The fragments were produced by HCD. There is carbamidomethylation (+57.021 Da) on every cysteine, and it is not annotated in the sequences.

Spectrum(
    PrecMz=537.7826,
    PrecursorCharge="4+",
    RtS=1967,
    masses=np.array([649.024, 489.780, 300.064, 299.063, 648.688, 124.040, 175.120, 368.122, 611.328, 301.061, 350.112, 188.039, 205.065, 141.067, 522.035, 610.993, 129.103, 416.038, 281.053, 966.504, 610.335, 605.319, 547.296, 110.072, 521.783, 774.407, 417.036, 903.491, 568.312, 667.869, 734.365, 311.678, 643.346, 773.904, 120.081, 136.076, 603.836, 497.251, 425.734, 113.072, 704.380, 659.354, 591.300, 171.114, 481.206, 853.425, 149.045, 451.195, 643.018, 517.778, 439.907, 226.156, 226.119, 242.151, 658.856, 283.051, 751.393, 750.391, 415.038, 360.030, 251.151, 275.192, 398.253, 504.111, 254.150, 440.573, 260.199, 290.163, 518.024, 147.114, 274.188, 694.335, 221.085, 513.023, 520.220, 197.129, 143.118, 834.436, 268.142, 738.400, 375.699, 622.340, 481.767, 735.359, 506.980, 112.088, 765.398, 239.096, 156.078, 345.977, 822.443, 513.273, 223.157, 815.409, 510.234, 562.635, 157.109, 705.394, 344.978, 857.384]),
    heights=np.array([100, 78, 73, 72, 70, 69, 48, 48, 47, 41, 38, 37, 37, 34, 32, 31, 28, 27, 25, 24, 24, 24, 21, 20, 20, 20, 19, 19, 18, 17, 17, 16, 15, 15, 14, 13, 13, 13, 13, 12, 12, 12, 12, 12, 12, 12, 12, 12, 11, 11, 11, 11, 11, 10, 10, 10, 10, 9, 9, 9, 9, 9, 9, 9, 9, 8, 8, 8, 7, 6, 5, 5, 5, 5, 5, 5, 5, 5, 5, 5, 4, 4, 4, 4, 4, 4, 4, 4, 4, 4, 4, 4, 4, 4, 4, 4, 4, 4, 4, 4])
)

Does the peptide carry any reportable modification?
Yes. Modification list: oxidation on M2.

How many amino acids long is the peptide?
Residues: 17.

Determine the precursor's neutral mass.
2147.101 Da [(m/z − 1.00728) × 4].

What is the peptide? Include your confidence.
GM(ox)LQRPDQLDKVEQYRR
Estimated confidence: 99%
Also possible: none

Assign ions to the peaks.
112.088 R-NH3 immonium; 136.076 Y immonium; 141.067 b2-CH4SO; 157.109 y1-H2O; 175.120 y1; 205.065 b2; 254.150 b3-CH4SO; 311.678 y4(2+); 398.253 internal LQR; 425.734 y6(2+); 489.780 y7(2+); 497.251 internal QRPD; 521.783 p-CH4SO(4+); 522.035 p-CH4SO(4+) iso1; 547.296 y8(2+); 568.312 y13(3+); 603.836 y9(2+); 605.319 y4-NH3; 610.993 y14(3+); 611.328 y14(3+) iso1; 622.340 y4; 648.688 y15(3+); 649.024 y15(3+) iso1; 658.856 y10-H2O(2+); 659.354 y10-NH3(2+); 667.869 y10(2+); 734.365 y5-NH3; 750.391 b7-CH4SO; 751.393 y5; 765.398 y12-NH3(2+); 773.904 y12(2+); 774.407 y12(2+) iso1

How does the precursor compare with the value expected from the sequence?
The m/z should be 537.7799 in theory, so the error is +5.0 ppm.